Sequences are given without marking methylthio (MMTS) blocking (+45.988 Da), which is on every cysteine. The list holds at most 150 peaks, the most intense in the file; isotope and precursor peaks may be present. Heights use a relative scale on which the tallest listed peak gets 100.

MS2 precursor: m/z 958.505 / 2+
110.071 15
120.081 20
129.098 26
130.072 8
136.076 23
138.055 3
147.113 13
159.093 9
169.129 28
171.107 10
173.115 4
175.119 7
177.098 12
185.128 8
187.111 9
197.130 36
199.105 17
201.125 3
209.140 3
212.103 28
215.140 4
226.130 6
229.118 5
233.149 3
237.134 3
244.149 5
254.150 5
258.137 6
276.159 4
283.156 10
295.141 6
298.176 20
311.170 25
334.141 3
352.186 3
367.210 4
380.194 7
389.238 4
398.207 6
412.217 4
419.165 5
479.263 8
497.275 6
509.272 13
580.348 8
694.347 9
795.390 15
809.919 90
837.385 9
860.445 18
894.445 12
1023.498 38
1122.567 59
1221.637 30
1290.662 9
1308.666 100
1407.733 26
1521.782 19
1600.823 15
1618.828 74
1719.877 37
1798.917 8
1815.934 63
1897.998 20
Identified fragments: 147.113 [y1 +K]; 276.159 [y2 +E]; 389.238 [y3 +L]; 694.347 [y5 +CR]; 795.390 [y6 +T]; 1023.498 [y8 +DL]; 1122.567 [y9 +V]; 1221.637 [y10 +V]; 1308.666 [y11 +S]; 1407.733 [y12 +V]; 1521.782 [y13 +N]; 1618.828 [y14 +P]; 809.919 [y14^2]; 1719.877 [y15 +T]; 860.445 [y15^2]; 197.130 [b2 +VP]; 298.176 [b3 +T]; 509.272 [b5 +PN]; 1290.662 [y11-H2O]; 1600.823 [y14-H2O]; 1798.917 [y16-H2O]; 201.125 [int DL-CO]; 212.103 [int PN]; 215.140 [int LT]; 229.118 [int DL]; 311.170 [int PNV]; 398.207 [int PNVS]; 412.217 [int TPNV]; 497.275 [int PNVSV]
Proposed peptide: VPTPNVSVVDLTCRLEK - high
Mods: only the fixed ones; Formula: C82H142N22O26S2; Calculated mass: 1914.9907 Da; Bond coverage: 13 of 16; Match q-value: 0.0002; Order taken from the database: V1-P2, D10-L11, C13-R14

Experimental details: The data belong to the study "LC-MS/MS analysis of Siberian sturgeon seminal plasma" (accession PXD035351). Sample species: Acipenser baerii. Experimental condition: material: seminal plasma; treatment: LH-RH injection. Proteolysis: trypsin. Instrument used: Orbitrap Exploris 480.